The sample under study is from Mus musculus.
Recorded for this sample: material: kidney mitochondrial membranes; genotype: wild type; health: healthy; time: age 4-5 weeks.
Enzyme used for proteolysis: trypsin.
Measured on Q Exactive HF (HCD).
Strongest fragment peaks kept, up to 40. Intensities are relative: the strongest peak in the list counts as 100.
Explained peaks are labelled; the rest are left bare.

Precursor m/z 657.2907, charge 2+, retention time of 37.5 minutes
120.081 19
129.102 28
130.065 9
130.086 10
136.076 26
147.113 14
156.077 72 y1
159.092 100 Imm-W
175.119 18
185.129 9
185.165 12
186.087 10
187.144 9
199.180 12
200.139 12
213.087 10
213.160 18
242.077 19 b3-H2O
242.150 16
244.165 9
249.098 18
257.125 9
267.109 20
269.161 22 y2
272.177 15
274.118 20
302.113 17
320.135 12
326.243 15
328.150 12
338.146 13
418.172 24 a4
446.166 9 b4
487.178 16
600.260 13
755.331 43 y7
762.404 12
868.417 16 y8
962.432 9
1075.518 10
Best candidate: GSDWLGDQDAIH [highly likely]
Modified residues: none; Elemental formula: C56H80N16O21; Mass error: -1.2 ppm; Bond coverage: 4 of 11; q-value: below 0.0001; Source protein: Succinate dehydrogenase [ubiquinone] flavoprotein subunit, mitochondrial (Sdha, Q8K2B3); Position in protein: 129-140; Measured neutral mass: 1312.567 Da; Peptide ends: one end was not made by the enzyme; Order not fixed by the main ion series: G1-W4, G6-A10